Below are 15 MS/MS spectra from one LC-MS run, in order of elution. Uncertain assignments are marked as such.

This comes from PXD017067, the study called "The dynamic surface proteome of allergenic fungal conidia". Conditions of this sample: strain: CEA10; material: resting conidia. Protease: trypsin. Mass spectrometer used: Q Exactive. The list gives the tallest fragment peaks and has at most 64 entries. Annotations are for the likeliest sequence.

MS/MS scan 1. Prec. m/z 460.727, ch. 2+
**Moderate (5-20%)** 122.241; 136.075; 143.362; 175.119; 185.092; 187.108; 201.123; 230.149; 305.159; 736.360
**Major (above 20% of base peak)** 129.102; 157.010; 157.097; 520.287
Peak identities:
y1 +R	175.12
y4 +PTF	520.29
y6 +TD	736.36
b2 +SP	185.09
y2-NH3	305.16
a2	157.10
Top candidate: SPTDPTFR (confidence 0.70)

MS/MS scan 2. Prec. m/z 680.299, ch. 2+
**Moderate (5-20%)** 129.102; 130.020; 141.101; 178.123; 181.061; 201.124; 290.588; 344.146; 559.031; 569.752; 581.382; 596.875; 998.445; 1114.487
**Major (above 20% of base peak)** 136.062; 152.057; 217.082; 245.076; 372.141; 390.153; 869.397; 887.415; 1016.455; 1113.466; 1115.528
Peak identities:
y7	887.42
y8 +E	1016.46
y9 +V	1115.53
b2 +DE	245.08
b3 +V	344.15
b9	1113.47
y7-H2O	869.40
y8-H2O	998.45
a2	217.08
Top candidate: DEVEERPEELD (confidence 0.85)
Chemical formula: C55H86N14O26; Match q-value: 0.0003

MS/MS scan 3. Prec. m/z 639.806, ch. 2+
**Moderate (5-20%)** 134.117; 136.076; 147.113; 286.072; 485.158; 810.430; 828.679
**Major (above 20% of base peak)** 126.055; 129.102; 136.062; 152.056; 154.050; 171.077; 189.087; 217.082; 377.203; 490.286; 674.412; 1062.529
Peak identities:
y1 +K	147.11
y3 +TE	377.20
y4 +L	490.29
y6 +AI	674.41
y10	1062.53
b2 +SE	217.08
y1-H2O	129.10
a2	189.09
Top candidate: SEGDSEAILTEK (confidence 0.90)
Chemical formula: C52H87N13O24; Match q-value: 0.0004

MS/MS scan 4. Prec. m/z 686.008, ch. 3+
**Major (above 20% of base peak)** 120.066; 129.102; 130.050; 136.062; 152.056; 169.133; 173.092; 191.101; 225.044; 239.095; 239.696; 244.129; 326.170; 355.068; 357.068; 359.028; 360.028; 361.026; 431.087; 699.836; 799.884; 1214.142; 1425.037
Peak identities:
y1 +T	120.07
y2 +A	191.10
b13^2	699.84
b15^2 +AE	799.88
y2-H2O	173.09
y3-H2O	244.13
internal PVE	326.17
Top candidate: EEKTEDAKPVEAAAEPVAAT (confidence 0.60)

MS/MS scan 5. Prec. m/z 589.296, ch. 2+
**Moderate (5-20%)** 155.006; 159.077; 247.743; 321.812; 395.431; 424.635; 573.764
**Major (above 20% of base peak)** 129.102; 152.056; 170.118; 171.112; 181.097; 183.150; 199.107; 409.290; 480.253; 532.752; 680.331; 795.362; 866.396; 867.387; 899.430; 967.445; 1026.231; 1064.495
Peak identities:
y4	480.25
y6 +AE	680.33
y7 +D	795.36
y8 +A	866.40
y9 +T	967.45
y10 +P	1064.50
y10^2	532.75
a2	183.15
internal PT-CO	171.11
internal PT-H2O	181.10
internal PT	199.11
Top candidate: IPTADAEAYAR (confidence 0.99)
Chemical formula: C51H80N14O18; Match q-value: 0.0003

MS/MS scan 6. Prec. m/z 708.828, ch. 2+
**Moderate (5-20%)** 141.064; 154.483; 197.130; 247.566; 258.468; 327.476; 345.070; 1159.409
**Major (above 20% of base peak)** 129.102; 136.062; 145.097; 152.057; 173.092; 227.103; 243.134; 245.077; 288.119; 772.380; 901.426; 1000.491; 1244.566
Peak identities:
y6	772.38
y7 +E	901.43
y8 +V	1000.49
y10 +DE	1244.57
b2 +TA	173.09
b3 +D	288.12
y2-H2O	243.13
a2	145.10
internal PE	227.10
internal DE	245.08
Top candidate: TADEVEERPEEL (confidence 0.90)
Chemical formula: C58H93N15O26; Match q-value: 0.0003

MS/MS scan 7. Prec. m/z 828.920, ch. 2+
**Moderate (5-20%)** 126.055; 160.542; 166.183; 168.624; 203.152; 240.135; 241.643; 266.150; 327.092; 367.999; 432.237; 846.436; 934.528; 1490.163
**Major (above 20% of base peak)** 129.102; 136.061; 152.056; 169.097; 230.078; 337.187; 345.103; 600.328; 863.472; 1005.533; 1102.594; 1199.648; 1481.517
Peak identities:
y8	863.47
y8^2	432.24
y10 +AA	1005.53
y11 +P	1102.59
y12 +P	1199.65
y12^2	600.33
b2 +DN	230.08
b3 +D	345.10
y8-NH3	846.44
b3-H2O	327.09
internal PA	169.10
internal PAA	240.14
internal PPA	266.15
internal PPAA	337.19
Top candidate: DNDLPPAAPPVRPSNP (confidence 0.90)
Chemical formula: C72H113N21O24; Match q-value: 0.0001

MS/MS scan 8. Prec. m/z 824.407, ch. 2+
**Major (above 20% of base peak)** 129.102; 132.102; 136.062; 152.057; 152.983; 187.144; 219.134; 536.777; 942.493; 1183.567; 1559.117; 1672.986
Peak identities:
y1 +L	132.10
y2 +S	219.13
b9	942.49
b12-H2O	1183.57
Top candidate: KIASENGIEGDSVESL (confidence 0.60)

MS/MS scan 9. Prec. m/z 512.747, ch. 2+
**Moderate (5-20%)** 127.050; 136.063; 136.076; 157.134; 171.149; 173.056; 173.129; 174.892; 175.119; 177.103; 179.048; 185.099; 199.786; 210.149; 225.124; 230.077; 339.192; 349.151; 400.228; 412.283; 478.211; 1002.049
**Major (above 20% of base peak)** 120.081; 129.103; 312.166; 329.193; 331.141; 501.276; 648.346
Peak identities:
y1 +R	175.12
y3 +PG	329.19
y4 +A	400.23
y5 +T	501.28
y6 +F	648.35
b2 +GD	173.06
b3 +G	230.08
y3-NH3	312.17
immonium F	120.08
Top candidate: GDGFFTAPGR (confidence 0.99)
Chemical formula: C46H65N13O14; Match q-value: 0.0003

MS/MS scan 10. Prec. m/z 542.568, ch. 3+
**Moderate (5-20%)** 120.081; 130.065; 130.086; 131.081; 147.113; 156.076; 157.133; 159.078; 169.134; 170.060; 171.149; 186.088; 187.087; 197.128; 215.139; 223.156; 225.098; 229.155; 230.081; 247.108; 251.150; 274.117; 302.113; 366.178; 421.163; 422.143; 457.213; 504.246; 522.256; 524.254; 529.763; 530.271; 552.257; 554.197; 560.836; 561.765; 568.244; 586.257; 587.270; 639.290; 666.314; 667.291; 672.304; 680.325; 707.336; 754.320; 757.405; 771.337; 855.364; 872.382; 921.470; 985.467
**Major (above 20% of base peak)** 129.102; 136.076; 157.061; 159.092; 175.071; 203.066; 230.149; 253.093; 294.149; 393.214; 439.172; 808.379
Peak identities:
y1 +K	147.11
y2 +M[Oxidation]	294.15
y3 +Y	457.21
y4 +E	586.26
y6 +GQ	771.34
y7 +T	872.38
y8 +L	985.47
y9^2 +H	561.77
b2 +SD	203.07
b6	754.32
b7 +T	855.36
y1-H2O	129.10
y1-NH3	130.09
y2-CH4SO	230.15
y3-CH4SO	393.21
y4-CH4SO	522.26
y4-H2O	568.24
y6-CH4SO	707.34
y7-CH4SO	808.38
y8-CH4SO	921.47
a2	175.07
internal DHL	366.18
internal WDH	439.17
internal WDHL	552.26
internal DWDH	554.20
immonium Y	136.08
immonium W	159.09
Top candidate: SDWDHLTGQEYM[Oxidation]K (confidence 0.99)
Chemical formula: C70H100N18O25S; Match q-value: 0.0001

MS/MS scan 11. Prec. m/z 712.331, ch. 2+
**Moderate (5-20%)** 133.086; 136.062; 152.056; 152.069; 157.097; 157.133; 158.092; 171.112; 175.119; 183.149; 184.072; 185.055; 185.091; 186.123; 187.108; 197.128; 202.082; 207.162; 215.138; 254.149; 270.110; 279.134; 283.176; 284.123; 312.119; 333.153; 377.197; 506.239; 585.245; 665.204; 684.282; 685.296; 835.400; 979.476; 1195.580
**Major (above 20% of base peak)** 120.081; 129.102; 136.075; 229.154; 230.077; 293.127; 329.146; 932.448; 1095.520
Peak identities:
y1 +R	175.12
y3 +MA	377.20
y4 +E	506.24
y7 +SLE	835.40
y8 +P	932.45
y9 +Y	1095.52
b2 +ND	230.08
b3 +V	329.15
y1-NH3	158.09
b3-NH3	312.12
a2	202.08
internal PS-CO	157.10
internal PS	185.09
immonium Y	136.08
Top candidate: NDVYPSLEEMAR (confidence 0.99)
Chemical formula: C60H94N16O22S; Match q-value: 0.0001

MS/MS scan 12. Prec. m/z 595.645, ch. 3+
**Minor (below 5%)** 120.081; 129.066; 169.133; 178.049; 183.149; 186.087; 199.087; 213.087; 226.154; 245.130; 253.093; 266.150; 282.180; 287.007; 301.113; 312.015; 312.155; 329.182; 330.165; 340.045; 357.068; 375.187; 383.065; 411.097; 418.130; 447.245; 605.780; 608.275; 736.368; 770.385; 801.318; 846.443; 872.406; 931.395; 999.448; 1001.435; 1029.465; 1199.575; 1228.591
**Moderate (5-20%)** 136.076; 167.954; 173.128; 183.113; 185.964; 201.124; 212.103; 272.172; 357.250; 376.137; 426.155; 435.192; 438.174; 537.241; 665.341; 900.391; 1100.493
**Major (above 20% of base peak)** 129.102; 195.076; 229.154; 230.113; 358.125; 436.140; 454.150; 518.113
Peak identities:
y2 +PL	229.15
y3 +K	357.25
y9^2	447.25
b2 +TQ	230.11
b3 +V	329.18
b2-H2O	212.10
b2-NH3	213.09
b3-NH3	312.16
internal GGA	186.09
internal DGGA	301.11
internal TVE	330.17
immonium Y	136.08
Top candidate: TQVTVEYAHDGGAVKPL (confidence 0.65)

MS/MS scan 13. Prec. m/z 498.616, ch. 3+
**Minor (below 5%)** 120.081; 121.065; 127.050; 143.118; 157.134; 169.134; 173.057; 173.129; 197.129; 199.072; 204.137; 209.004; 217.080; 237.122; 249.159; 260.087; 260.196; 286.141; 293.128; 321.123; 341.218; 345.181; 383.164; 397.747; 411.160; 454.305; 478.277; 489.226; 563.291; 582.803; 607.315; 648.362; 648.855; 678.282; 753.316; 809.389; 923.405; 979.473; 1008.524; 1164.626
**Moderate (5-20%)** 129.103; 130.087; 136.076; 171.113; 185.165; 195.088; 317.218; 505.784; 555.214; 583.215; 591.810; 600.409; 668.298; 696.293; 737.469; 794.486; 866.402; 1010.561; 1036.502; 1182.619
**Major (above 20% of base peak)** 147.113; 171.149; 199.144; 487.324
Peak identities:
y1 +K	147.11
y2 +I	260.20
y3 +G	317.22
y5 +GL	487.32
y6 +I	600.41
y7 +H	737.47
y8 +G	794.49
y8^2	397.75
y10 +SE	1010.56
y10^2	505.78
y11^2 +D	563.29
y12 +G	1182.62
y12^2	591.81
y13^2 +I	648.36
b2 +VV	199.14
y1-H2O	129.10
y1-NH3	130.09
y12-H2O^2	582.80
a2	171.15
internal IG-CO	143.12
internal IG	171.11
internal GD	173.06
internal GH	195.09
internal SE-H2O	199.07
internal SE	217.08
internal GDS	260.09
internal IGD	286.14
internal IGLG	341.22
internal SEGH	411.16
Top candidate: VVIGDSEGHIGLGIK (confidence 0.99)
Chemical formula: C66H112N18O21; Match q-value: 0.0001

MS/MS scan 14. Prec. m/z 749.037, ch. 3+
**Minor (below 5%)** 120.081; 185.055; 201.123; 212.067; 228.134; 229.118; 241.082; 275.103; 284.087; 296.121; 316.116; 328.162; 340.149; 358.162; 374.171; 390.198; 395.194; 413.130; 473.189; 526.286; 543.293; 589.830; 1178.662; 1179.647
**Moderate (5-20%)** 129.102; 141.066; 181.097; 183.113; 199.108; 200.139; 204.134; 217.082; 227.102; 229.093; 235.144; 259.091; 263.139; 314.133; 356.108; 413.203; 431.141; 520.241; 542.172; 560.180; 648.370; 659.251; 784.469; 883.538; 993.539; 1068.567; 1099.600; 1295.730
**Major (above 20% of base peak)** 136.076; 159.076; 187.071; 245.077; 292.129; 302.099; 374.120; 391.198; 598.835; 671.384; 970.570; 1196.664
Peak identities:
y2 +GK	204.13
y6	671.38
y7 +L	784.47
y8 +V	883.54
y9 +S	970.57
y11 +PE	1196.66
y11^2	598.84
y12 +V	1295.73
y12^2	648.37
b2 +DA	187.07
b3 +D	302.10
b4 +E	431.14
b5 +E	560.18
b6 +V	659.25
y1-H2O	129.10
y11-H2O	1178.66
y11-NH3	1179.65
y11-H2O^2	589.83
b3-H2O	284.09
b4-H2O	413.13
b5-H2O	542.17
a2	159.08
internal PE-CO	199.11
internal QV-CO	200.14
internal EV-CO	201.12
internal ES	217.08
internal PE	227.10
internal QV	228.13
internal EV	229.12
internal VY-CO	235.14
internal EE-H2O	241.08
internal DE	245.08
internal EE	259.09
internal VY	263.14
internal YQ	292.13
internal PES	314.13
internal ADE	316.12
internal EEV-H2O	340.15
internal DEE-H2O	356.11
internal EEV	358.16
internal DEE	374.12
internal VYQ	391.20
internal VPES	413.20
internal DEEV	473.19
internal EVYQ	520.24
internal PESVL	526.29
immonium Y	136.08
Top candidate: DADEEVYQVPESVLPRVDGK (confidence 0.99)
Chemical formula: C97H153N25O36; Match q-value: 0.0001

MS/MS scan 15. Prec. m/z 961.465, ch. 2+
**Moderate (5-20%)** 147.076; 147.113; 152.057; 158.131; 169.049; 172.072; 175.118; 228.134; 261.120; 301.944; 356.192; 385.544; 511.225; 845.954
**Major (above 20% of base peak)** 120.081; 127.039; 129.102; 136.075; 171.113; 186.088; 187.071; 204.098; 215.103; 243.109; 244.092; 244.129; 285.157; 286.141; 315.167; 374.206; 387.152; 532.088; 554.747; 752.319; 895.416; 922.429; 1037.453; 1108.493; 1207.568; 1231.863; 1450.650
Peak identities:
y2 +NA	204.10
y3 +G	261.12
y4 +L	374.21
b4	387.15
b7 +VEH	752.32
b9 +VA	922.43
b10 +D	1037.45
b11 +A	1108.49
b11^2	554.75
b12 +V	1207.57
y2-H2O	186.09
y2-NH3	187.07
y3-H2O	243.11
y3-NH3	244.09
y4-H2O	356.19
a3	244.13
internal VA	171.11
internal GN	172.07
internal VD	215.10
internal AGV	228.13
internal AVN	285.16
internal VAD	286.14
Top candidate: DGVDVEHVADAVNAGVLGNA (confidence 0.90)
Chemical formula: C80H128N24O31; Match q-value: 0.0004